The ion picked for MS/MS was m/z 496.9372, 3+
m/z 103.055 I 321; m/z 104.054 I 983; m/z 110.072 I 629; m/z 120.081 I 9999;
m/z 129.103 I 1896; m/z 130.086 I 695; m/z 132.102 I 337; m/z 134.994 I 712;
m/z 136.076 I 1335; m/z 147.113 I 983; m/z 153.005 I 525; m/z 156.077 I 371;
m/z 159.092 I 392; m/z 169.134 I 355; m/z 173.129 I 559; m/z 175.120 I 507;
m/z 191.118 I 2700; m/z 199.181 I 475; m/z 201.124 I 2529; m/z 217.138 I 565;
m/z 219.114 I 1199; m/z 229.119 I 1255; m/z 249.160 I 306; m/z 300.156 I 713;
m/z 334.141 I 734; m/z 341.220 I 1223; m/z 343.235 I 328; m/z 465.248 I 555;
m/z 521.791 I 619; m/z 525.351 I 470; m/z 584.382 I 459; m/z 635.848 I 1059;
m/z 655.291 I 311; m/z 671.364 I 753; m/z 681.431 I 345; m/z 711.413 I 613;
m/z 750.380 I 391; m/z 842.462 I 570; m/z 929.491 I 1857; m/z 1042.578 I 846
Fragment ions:
147.113: y1
525.351: y4
711.413: y6
842.462: y7
929.491: y8
465.248: y8^2
1042.578: y9
521.791: y9^2
635.848: y11^2
671.364: y12^2
219.114: b2
334.141: b3
129.103: y1-18
130.086: y1-17
191.118: a2
173.129: int(LS-28)
201.124: int(LS)
229.119: int(DI)
300.156: int(ADI)
104.054: M immonium
110.072: H immonium
120.081: F immonium
Sequences that fit: {"FADILSMADHLKK": "firm, 99%"}
Modified residues: none
Formula: C67H109N17O19S
Calculated mass: 1487.7806 Da
Precursor error: +6.1 ppm
Intensity explained: 78%
Cleavages seen: 9 of 12
Protein match: F-box only protein 30 (FBXO30, Q8TB52)
Location: 694-706
Taxon: Homo sapiens
Measured neutral mass: 1487.790 Da
Order taken from the database: A8-D9, H10-K12

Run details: Derived from Homo sapiens. Recorded for this sample: strain: HUVEC; material: endothelial cell lysate immunoprecipitate; treatment: untreated; time: 0 min; extract: control IP (mouse IgG); method: nanoLC-MS/MS Q Exactive, label-free DDA. The proteins had been digested by trypsin. Fragmentation: HCD.